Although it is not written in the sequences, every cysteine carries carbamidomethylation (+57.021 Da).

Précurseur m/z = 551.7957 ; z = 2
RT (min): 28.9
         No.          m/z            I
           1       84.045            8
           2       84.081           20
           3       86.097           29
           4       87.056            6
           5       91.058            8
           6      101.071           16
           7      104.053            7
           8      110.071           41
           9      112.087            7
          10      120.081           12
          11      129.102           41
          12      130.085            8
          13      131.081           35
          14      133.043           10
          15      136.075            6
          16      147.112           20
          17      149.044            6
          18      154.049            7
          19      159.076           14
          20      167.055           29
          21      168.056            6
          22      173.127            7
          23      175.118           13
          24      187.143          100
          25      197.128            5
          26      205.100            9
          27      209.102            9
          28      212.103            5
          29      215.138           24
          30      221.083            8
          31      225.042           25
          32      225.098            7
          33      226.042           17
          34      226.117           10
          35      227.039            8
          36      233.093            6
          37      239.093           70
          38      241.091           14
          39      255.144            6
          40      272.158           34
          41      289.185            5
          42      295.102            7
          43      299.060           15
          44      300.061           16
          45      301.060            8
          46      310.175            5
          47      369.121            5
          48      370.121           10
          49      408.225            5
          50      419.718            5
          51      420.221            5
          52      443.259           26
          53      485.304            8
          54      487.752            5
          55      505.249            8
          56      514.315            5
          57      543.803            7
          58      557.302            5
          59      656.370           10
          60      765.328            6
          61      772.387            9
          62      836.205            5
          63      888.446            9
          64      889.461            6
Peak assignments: imm Q-NH3 (84.045), imm K-NH3 (84.081), imm L/I (86.097), imm N (87.056), imm Q (101.071), imm M (104.053), y1-H2O (129.102), y1-NH3 (130.085), y1 (147.112), a2 (187.143), b2-H2O (197.128), b2 (215.138), y4 (443.259), y5 (557.302), y6 (656.370)
Proposed sequence: TITMVNPQAK
ID confidence: 0.99
Molecular formula: C47H83N13O15S | Error: -7.6 ppm | Cleavages seen: 5 of 9 | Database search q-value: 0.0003 | From protein: Plastocyanin-like domain-containing protein (NITMOv2_4529, A0A0K2GIY6) | Position in protein: 1251-1260 | Organism: Nitrospira moscoviensis | Measured neutral mass: 1101.577 Da | Order taken from the database: T1-I2, T3-M4, P7-A9

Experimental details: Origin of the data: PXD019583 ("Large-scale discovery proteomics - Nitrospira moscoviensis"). The sample is from Nitrospira moscoviensis. Experimental condition: run type: fraction series; strain: M-1; genome: NZ_CP011801.1; material: cells; medium: NOB mineral salts medium with nitrite; setting: membrane bioreactor, steady state; extract: soluble protein fraction, high pH reversed-phase fractionated; fraction: high pH fraction 4. The protease here was trypsin. Analysis was carried out on Q Exactive.